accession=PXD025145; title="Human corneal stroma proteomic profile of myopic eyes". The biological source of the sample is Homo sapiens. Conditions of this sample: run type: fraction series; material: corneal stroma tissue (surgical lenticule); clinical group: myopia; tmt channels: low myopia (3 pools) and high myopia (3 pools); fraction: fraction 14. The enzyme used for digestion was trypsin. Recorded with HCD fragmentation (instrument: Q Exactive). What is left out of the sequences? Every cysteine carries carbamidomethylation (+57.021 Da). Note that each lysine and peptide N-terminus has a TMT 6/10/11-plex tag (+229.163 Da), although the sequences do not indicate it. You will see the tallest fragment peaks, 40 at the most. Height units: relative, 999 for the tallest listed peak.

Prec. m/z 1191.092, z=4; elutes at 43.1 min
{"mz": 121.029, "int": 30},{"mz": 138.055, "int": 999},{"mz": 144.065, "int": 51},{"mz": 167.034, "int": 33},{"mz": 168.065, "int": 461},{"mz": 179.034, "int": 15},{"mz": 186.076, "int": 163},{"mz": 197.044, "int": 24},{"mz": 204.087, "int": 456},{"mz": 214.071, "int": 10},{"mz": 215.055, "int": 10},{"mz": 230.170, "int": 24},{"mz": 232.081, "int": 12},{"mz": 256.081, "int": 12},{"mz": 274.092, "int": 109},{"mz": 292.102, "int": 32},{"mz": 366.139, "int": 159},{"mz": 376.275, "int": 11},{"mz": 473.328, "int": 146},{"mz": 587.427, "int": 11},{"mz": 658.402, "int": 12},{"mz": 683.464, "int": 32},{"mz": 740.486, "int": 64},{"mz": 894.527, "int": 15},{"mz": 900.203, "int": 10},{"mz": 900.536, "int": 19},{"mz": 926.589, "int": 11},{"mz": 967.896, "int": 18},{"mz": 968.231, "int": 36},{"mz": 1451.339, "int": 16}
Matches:
* KLHINHNNLTESVGPLPK with an N-glycan of about 2061 Da, composition not settled, taking the precursor as the M+2 isotope peak (0.90)
Neutral mass: 4760.339 Da
Matched peaks: HexNAc fragment (138.055), HexNAc-2H2O (168.065), HexNAc (204.087), HexNAc-H2O (186.076), HexHexNAc (366.139), y2 (473.328), y5 (740.486), HexNAc fragment (144.065), Y1+++ isotope (968.231), y4 (683.464), whole tag (230.170), Y0+++ isotope (900.536), Y1+++ (967.896), Y1++ (1451.339), b7++ (658.402), y1 (376.275), y7 (926.589), b1 (587.427), Y0+++ (900.203)